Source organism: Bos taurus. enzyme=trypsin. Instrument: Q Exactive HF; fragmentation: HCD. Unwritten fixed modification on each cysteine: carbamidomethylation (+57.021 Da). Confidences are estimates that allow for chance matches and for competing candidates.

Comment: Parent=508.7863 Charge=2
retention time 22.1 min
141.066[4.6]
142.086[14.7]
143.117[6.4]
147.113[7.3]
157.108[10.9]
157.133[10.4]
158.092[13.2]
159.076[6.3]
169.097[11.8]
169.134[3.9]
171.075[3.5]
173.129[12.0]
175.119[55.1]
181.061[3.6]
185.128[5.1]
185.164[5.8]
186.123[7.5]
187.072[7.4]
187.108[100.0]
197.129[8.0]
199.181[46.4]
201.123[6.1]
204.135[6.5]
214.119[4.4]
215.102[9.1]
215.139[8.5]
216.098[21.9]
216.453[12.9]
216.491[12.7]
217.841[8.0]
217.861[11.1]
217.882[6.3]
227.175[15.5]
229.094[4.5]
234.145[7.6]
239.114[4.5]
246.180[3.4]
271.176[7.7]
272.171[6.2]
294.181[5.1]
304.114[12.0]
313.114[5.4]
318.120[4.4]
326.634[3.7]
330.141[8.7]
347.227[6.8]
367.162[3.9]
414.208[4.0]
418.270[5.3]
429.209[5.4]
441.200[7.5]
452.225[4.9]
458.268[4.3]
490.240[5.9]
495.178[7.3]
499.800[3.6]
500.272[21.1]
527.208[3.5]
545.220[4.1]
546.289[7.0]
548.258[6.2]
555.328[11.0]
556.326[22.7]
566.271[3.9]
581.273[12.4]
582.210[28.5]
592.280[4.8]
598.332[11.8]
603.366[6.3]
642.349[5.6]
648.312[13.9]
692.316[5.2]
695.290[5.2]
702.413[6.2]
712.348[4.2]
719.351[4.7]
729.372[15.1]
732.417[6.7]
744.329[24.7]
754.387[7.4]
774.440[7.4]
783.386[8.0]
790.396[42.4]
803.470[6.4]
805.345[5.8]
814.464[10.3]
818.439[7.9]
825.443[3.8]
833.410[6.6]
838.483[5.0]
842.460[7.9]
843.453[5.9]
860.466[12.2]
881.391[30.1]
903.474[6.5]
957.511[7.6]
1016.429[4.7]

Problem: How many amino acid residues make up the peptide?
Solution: The peptide is 8 residues long.

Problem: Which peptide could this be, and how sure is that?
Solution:
1. RQEALMLR (prob. 99%)

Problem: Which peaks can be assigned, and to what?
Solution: y1 +R 175.119, y5 603.366, y7 +QE 860.466, b3 +RQE 414.208, b5 +AL 598.332, b6 +M 729.372, b7 +L 842.460, y1-H2O 157.108, y1-NH3 158.092, y2-NH3 271.176, b6-NH3 712.348, a7 814.464, p-NH3++ 500.272

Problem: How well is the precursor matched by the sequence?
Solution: Compared with the calculated m/z (508.7871), the error amounts to -1.6 ppm.

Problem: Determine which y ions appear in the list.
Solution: y1, y5 and y7.